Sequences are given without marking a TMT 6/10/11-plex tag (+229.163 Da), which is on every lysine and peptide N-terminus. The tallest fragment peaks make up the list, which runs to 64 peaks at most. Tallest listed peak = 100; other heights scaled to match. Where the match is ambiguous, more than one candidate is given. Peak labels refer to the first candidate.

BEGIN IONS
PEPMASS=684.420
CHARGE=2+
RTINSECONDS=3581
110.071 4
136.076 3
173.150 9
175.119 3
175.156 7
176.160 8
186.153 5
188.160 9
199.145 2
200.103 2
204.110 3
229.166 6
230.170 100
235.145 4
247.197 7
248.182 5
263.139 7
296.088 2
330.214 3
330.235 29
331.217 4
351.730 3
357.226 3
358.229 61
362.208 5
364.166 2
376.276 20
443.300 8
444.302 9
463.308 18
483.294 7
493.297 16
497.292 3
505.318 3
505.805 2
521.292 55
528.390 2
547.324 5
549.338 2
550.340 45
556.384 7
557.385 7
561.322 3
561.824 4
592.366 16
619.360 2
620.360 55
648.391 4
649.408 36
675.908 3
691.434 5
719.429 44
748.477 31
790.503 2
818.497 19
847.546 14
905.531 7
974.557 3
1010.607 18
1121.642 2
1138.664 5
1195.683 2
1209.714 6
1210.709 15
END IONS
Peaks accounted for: 136.076 -> imm. Y, 199.145 -> int(VV), 230.170 -> intact tag, 235.145 -> int(YV-CO), 263.139 -> int(YV), 330.235 -> a1, 358.229 -> b1, 362.208 -> int(YVV), 376.276 -> y1, 463.308 -> y2, 493.297 -> a2, 497.292 -> y7-NH3 2+, 505.805 -> y7 2+, 521.292 -> b2, 550.340 -> y3, 592.366 -> a3, 620.360 -> b3, 649.408 -> y4, 675.908 -> prec-NH3 2+, 691.434 -> a4, 719.429 -> b4, 748.477 -> y5, 790.503 -> a5, 818.497 -> b5, 847.546 -> y6, 905.531 -> b6, 974.557 -> b7-H2O, 1010.607 -> y7
Possible peptides:
1. QYVVVSSK (99%)
Modified residues: only the fixed ones
Calculated mass: 1366.8226 Da
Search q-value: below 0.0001
From protein: Rho-associated protein kinase 1 (ROCK1, Q13464)

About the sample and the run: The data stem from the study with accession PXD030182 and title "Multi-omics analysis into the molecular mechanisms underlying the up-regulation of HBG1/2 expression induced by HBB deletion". Derived from Homo sapiens. Experimental condition: strain: HUDEP2; material: cells; mixed conditions: wild type and HBB knockout. Digested with trypsin. Instrument: LTQ Orbitrap (fragmentation by HCD).